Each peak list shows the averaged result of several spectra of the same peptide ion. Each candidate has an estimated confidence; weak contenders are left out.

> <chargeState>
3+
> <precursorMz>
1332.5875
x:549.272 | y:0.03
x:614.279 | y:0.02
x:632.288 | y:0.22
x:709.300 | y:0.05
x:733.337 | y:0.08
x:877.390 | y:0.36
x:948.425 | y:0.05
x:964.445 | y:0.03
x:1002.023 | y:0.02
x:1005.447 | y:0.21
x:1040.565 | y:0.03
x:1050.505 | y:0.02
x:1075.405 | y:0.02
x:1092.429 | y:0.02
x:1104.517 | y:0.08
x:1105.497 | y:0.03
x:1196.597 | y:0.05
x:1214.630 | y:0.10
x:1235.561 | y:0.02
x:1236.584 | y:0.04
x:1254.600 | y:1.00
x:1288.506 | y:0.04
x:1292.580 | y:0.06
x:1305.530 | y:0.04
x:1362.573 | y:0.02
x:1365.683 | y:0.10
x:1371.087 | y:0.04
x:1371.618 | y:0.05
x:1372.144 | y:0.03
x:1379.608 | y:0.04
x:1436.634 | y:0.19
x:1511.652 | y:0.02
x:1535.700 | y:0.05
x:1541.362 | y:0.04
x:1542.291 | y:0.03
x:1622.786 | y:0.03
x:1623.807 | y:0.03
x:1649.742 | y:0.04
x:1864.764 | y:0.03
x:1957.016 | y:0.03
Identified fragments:
* 549.272 = y5
* 709.300 = y6
* 877.390 = y8
* 948.425 = y9
* 1005.447 = y10
* 1104.517 = y11
* 1235.561 = y12
* 1292.580 = y13
* 1379.608 = y14
* 1436.634 = y15
* 1535.700 = y16
* 1649.742 = y17
* 1362.573 = y14-NH3
Ranked matches:
1. KVIDHYENPRN[Deamidated]VGSFDN[Deamidated]N[Deamidated]DENVGSGMVGAPAC[Carbamidomethyl]GDVMK: 0.15
2. KVIDHYEN[Deamidated]PRN[Deamidated]VGSFDN[Deamidated]NDENVGSGMVGAPAC[Carbamidomethyl]GDVMK: 0.15
3. KVIDHYEN[Deamidated]PRN[Deamidated]VGSFDNN[Deamidated]DENVGSGMVGAPAC[Carbamidomethyl]GDVMK: 0.15
4. KVIDHYEN[Deamidated]PRNVGSFDN[Deamidated]N[Deamidated]DENVGSGMVGAPAC[Carbamidomethyl]GDVMK: 0.15
5. other: 0.40

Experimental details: The sample was prepared from Escherichia coli. Method used for fragmentation: HCD.